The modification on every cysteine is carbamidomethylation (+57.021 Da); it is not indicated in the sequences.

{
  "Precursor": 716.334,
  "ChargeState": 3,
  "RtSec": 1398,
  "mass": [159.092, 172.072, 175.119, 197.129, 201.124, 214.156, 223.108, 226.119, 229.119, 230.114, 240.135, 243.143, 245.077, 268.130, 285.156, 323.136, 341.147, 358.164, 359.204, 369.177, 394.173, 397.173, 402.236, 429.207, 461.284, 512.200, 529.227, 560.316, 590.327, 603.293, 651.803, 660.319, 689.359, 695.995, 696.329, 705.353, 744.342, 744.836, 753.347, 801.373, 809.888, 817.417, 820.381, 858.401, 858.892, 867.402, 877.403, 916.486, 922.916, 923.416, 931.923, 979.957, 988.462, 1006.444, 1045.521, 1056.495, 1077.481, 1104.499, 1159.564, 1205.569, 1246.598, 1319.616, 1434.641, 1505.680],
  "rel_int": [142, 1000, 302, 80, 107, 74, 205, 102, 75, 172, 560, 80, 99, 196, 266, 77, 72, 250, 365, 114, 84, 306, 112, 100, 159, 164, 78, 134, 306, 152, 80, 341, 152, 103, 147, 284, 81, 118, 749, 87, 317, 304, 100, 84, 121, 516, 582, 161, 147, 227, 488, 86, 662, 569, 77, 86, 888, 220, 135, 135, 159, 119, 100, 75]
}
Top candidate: [+43.0058]-QLEDIADNKAEGDDESAKR (55%); else another sequence or form (45%)
Assignments: 172.072 b1, 175.119 y1, 201.124 internal-DI-CO, 229.119 internal-DI, 243.143 internal-NK, 245.077 internal-ED, 268.130 b2-NH3, 285.156 b2, 358.164 internal-LED, 397.173 b3-NH3, 429.207 internal-ADNK, 461.284 y4, 512.200 b4-NH3, 529.227 b4, 590.327 y5, 603.293 y11 2+, 651.803 y12-NH3 2+, 660.319 y12 2+, 705.353 y6, 744.342 y14-H2O 2+, 744.836 y14-NH3 2+, 753.347 y14 2+, 801.373 y15-NH3 2+, 809.888 y15 2+, 820.381 y7, 858.401 y16-H2O 2+, 858.892 y16-NH3 2+, 867.402 y16 2+, 877.403 y8, 922.916 y17-H2O 2+, 923.416 y17-NH3 2+, 931.923 y17 2+, 979.957 y18-NH3 2+, 988.462 y18 2+, 1006.444 y9, 1077.481 y10, 1205.569 y11, 1319.616 y12, 1434.641 y13, 1505.680 y14

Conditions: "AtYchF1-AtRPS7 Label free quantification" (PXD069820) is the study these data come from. The sample originates from Arabidopsis thaliana. Recorded for this sample: material: whole seedlings; time: 11 days old. Digested with trypsin. Spectra from Orbitrap Fusion Lumos, fragmentation method HCD.